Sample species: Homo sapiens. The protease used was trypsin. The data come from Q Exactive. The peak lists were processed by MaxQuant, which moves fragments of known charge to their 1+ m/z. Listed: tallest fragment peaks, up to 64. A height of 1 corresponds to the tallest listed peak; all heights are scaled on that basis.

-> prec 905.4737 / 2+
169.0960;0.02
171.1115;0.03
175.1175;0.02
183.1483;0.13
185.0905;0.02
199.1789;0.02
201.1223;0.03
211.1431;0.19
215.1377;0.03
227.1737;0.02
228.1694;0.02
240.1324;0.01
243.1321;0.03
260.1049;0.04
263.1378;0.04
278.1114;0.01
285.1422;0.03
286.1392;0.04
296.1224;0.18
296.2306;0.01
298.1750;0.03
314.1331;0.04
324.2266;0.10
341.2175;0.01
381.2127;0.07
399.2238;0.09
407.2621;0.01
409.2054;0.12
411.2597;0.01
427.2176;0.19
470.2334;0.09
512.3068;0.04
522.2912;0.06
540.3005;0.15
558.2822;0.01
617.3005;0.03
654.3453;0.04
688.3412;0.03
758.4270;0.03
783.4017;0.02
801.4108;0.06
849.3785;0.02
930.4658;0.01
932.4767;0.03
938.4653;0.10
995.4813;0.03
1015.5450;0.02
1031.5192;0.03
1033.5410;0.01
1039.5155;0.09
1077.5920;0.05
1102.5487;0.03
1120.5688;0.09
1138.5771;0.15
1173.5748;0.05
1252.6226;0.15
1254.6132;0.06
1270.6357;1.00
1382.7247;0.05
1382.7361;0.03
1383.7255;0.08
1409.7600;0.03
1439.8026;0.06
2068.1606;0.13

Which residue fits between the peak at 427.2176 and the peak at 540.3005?
Difference 113.0829, in line with leucine or isoleucine (L/I) (residue mass 113.0841).

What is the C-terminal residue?
N, asparagine.

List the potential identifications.
ESPLLPAATELAFHTVN 99%

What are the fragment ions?
int PA at 169.0960; int PL-CO at 183.1483; int SP at 185.0905; int LL-CO at 199.1789; int TV at 201.1223; int PL at 211.1431; int EL-CO at 215.1377; int LL at 227.1737; int PAA at 240.1324; int EL at 243.1321; a3 at 286.1392; b3-H2O at 296.1224; int SPL at 298.1750; b3 at 314.1331; int PLL at 324.2266; a4 at 399.2238; b4-H2O at 409.2054; int SPLL at 411.2597; b4 at 427.2176; y4 at 470.2334; a5 at 512.3068; b5-H2O at 522.2912; b5 at 540.3005; y5 at 617.3005; y6 at 688.3412; y8 at 930.4658; y9 at 1031.5192; y10 at 1102.5487; y11 at 1173.5748; y12-H2O at 1252.6226; y12 at 1270.6357; y13 at 1383.7255

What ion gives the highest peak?
The ion observed at m/z 1270.6357 is y12. It represents the last 12 residues (PAATELAFHTVN), charge 1+.

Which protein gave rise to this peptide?
DnaJ homolog subfamily C member 13 (DNAJC13, O75165), residues 1415 to 1431.

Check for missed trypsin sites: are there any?
It has none.

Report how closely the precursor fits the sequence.
That is an error of +1.1 ppm, since the calculated m/z is 905.4727.